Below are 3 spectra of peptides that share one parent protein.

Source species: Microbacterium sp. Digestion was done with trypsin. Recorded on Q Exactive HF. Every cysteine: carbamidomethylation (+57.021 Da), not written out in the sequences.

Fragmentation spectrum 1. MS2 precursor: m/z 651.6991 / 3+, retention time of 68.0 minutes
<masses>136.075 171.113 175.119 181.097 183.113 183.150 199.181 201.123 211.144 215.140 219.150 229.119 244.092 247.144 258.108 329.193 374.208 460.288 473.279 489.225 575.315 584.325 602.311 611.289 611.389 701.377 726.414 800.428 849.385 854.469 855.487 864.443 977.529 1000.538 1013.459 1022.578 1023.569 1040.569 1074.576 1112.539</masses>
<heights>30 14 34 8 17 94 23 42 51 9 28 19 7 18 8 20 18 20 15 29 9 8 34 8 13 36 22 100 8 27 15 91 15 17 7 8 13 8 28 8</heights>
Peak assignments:
y1	175.119
y4	460.288
y5	575.315
y7	800.428
y9	1000.538
b5	611.389
b6	726.414
b7	854.469
b9	1040.569
y3-H2O	329.193
Putative peptide: VRELLDQVSLPQDLATR (secure, 99%)

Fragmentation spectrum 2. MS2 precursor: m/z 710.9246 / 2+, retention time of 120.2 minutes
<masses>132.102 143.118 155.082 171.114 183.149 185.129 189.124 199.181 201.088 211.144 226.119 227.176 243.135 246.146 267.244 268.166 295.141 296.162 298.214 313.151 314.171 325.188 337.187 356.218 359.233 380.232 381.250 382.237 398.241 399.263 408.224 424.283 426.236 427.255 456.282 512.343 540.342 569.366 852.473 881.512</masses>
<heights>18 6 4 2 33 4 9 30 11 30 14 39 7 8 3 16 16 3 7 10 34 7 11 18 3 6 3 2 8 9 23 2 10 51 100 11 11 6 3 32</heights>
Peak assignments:
y1	132.102
y2	189.124
y3	246.146
y4	359.233
y5	456.282
y6	569.366
y10	881.512
b2	227.176
b3	356.218
b4	427.255
b5	540.342
y2-H2O	171.114
a2	199.181
a4	399.263
a5	512.343
int. PG	155.082
int. IP-CO	183.149
int. AI	185.129
int. EA	201.088
int. IP	211.144
int. PGA	226.119
int. LE	243.135
int. IPG	268.166
int. LEA-H2O	296.162
int. PGAS	313.151
int. LEA	314.171
int. PLGG	325.188
int. IPLG	381.250
int. PGASI	426.236
Putative peptide: LLEAIPGASIPLGGL (secure, 99%)

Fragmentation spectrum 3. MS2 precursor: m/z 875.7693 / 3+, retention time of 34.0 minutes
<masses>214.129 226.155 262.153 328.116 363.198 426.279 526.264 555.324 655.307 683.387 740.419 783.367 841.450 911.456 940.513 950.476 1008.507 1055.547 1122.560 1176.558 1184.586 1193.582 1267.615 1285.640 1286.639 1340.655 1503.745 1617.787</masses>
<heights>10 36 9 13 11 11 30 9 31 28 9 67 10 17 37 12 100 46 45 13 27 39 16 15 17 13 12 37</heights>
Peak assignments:
y2	262.153
y3	363.198
y4	526.264
y5	655.307
y6	783.367
y7	911.456
y8	1008.507
y9	1122.560
y10	1193.582
y11	1340.655
b2	214.129
b4	426.279
b5	555.324
b6	683.387
b7	740.419
b8	841.450
b9	940.513
b10	1055.547
b11	1184.586
b12	1285.640
b14	1503.745
b15	1617.787
y10-NH3	1176.558
b12-H2O	1267.615
int. PK	226.155
b12 iso1	1286.639
Putative peptide: GRIVEQGTVDETFANPKQEYTSR (secure, 99%)

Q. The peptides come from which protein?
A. ABC transporter ATP-binding protein (MLI01_17740, A0A4Y4B7W5, Microbacterium maritypicum).

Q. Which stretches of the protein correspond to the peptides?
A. VRELLDQVSLPQDLATR (420-436), GRIVEQGTVDETFANPKQEYTSR (517-539), LLEAIPGASIPLGGL (540-554).

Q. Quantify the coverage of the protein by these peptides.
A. 10% coverage, from 55 of 554 residues.